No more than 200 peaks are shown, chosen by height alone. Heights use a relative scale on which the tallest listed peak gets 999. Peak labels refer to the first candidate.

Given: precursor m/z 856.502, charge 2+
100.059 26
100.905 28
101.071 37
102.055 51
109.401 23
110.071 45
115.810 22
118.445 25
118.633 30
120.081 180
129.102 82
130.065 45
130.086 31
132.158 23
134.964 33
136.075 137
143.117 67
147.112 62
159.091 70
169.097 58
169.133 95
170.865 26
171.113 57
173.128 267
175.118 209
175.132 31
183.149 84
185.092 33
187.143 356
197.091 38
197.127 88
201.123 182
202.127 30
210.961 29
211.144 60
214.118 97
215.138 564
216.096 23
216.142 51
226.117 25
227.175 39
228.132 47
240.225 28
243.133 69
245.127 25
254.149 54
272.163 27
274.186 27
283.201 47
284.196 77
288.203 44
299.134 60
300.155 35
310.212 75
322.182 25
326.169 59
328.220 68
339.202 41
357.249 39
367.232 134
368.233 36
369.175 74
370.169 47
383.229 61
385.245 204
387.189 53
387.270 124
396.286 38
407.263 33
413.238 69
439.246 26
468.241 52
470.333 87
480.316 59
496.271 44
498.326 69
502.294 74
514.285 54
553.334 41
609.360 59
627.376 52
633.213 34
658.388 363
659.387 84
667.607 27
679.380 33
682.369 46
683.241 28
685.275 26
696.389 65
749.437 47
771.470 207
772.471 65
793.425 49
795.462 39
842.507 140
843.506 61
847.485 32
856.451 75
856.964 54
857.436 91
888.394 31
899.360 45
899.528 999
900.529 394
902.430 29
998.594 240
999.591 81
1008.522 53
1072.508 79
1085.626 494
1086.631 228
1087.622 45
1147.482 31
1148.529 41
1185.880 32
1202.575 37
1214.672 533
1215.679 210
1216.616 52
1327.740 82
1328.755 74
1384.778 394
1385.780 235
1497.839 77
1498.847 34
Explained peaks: y1 = 175.118; y2 = 274.186; y3 = 387.270; y4 = 502.294; y6 = 658.388; y7 = 771.470; y8 = 842.507; y9 = 899.528; y10 = 998.594; y11 = 1085.626; y12 = 1214.672; y13 = 1327.740; y14 = 1384.778; y15 = 1497.839; y15(2+) = 749.437; b2 = 215.138; b3 = 328.220; b4 = 385.245; b5 = 498.326; b6 = 627.376; y8-NH3(2+) = 413.238; b2-H2O = 197.127; b3-H2O = 310.212; b4-H2O = 367.232; b5-H2O = 480.316; b6-H2O = 609.360; b7-H2O = 696.389; b8-H2O = 795.462; a2 = 187.143; a4 = 357.249; a5 = 470.333; parent-H2O(2+) = 847.485; internal-IG-CO = 143.117; internal-IG = 171.113; internal-LI = 227.175; internal-VGA = 228.132; internal-LE = 243.133; internal-LIG = 284.196; internal-GLE = 300.155; internal-GLES = 387.189; E immonium = 102.055; b2 iso1 = 216.142; b4-H2O iso1 = 368.233; y6 iso1 = 659.387; y7 iso1 = 772.471; y8 iso1 = 843.506; y9 iso1 = 900.529; y10 iso1 = 999.591; y11 iso1 = 1086.631; y12 iso1 = 1215.679; y13 iso1 = 1328.755; y14 iso1 = 1385.780; y15 iso1 = 1498.847
ID: TLIGLESVGAIGVDLVR [near certain]
Formula: C76H134N20O24
Share of listed intensity explained: 68%
Bond coverage: 14 of 16
Order taken from the database: T1-L2, G12-V13

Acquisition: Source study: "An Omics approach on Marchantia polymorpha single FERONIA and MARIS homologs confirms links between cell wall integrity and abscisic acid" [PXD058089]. The material is from Marchantia polymorpha. Experimental condition: run type: fraction series; material: thallus with rhizoids; pooled conditions: Tak-1, Tak-2, Mpfer-1, Mpmri-1; extract: strong cation exchange fractionation; fraction: SCX fraction 8. Proteins were proteolysed with trypsin. Fragmentation: HCD; instrument: Q Exactive Plus.